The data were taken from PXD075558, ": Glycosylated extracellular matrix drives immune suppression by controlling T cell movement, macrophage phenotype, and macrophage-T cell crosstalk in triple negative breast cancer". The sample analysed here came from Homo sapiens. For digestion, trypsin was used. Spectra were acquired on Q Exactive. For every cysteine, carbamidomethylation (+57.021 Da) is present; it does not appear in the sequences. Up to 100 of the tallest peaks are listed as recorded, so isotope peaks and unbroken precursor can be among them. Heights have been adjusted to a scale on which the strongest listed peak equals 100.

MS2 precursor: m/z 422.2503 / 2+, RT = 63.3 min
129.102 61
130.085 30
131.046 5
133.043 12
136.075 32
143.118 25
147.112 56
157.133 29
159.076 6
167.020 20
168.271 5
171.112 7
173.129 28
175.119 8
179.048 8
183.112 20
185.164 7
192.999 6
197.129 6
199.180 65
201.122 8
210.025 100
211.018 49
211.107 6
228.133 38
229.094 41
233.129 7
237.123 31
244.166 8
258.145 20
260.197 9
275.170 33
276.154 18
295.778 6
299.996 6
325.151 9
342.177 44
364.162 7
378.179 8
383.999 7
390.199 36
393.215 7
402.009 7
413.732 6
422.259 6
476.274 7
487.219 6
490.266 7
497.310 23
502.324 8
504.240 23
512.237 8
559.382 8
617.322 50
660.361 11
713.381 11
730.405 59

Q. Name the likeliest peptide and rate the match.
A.
#1 INNILEK: strong, 95%

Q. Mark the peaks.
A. 147.112 (y1 +K) | 276.154 (y2 +E) | 502.324 (y4 +IL) | 730.405 (y6 +NN) | 228.133 (b2 +IN) | 342.177 (b3 +N) | 129.102 (y1-H2O) | 130.085 (y1-NH3) | 258.145 (y2-H2O) | 713.381 (y6-NH3) | 211.107 (b2-NH3) | 325.151 (b3-NH3) | 413.732 (p-NH3++)

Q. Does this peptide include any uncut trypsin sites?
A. It has none.

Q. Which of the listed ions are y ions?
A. y1, y2, y4 and y6.

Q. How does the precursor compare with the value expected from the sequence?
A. The calculated value is m/z 422.2504, and the resulting error is -0.1 ppm.